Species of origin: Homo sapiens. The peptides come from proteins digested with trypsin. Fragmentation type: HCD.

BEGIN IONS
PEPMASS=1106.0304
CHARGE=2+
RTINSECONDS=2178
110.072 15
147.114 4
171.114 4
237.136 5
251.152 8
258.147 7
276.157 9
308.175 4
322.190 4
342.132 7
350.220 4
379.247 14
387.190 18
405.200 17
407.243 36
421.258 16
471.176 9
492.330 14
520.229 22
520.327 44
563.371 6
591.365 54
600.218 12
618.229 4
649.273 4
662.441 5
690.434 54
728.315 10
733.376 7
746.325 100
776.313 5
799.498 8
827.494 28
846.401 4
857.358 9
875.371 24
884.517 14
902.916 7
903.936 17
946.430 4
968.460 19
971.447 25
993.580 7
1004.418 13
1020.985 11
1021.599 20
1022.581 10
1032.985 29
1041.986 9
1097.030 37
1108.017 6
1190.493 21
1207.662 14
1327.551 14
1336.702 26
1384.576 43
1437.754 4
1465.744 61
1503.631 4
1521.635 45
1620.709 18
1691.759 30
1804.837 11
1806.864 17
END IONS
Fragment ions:
- 746.325: y(6)
- 1465.744: b(13)
- 690.434: b(7)
- 591.365: b(6)
- 1521.635: y(12)
- 520.327: b(5)
- 1384.576: y(11)
- 1097.030: prec-H2O++
- 407.243: b(4)
- 1032.985: b(18)++
- 827.494: b(8)
- 1336.702: b(12)
- 971.447: y(16)++
- 875.371: y(7)
- 520.229: y(4)
- 1190.493: y(9)
- 968.460: b(17)++
- 387.190: y(3)-H2O
- 1620.709: y(13)
- 405.200: y(3)
- 1806.864: b(16)
- 903.936: b(16)++
- 421.258: int(AVHL)
- 110.072: imm H
- 492.330: a(5)
- 1327.551: y(10)
- 884.517: b(9)
- 379.247: a(4)
- 1207.662: b(11)
- 1004.418: y(8)
- 600.218: int(PEDEE)
- 1020.985: y(17)++
- 1804.837: y(15)
- 728.315: y(6)-H2O
- 857.358: y(7)-H2O
- 276.157: y(2)
- 471.176: int(EPED)
- 799.498: a(8)
- 251.152: int(HL)
- 902.916: y(15)++
- 342.132: int(PED)
- 733.376: b(13)++
- 258.147: y(2)-H2O
- 563.371: a(6)
- 662.441: a(7)
- 237.136: int(VH)
- 308.175: int(AVH)
- 171.114: b(2)
- 322.190: int(HLA)
- 1437.754: a(13)
- 350.220: int(VHL)
- 1503.631: y(12)-H2O
- 147.114: y(1)
- 649.273: y(5)
Interpretation: VAVHLAVHGHWEEPEDEEK
Confidence: almost certain
Runners-up: nothing close
PTMs: none
Molecular formula: C98H143N27O32
Calculated monoisotopic mass: 2210.0392 Da
Error: +3.2 ppm
Intensity explained: 91%
Bond coverage: 17 of 18
From protein: Interleukin-17 receptor C (IL17RC, Q8NAC3)
Organism: Homo sapiens
Order not fixed by the main ion series: V1-A2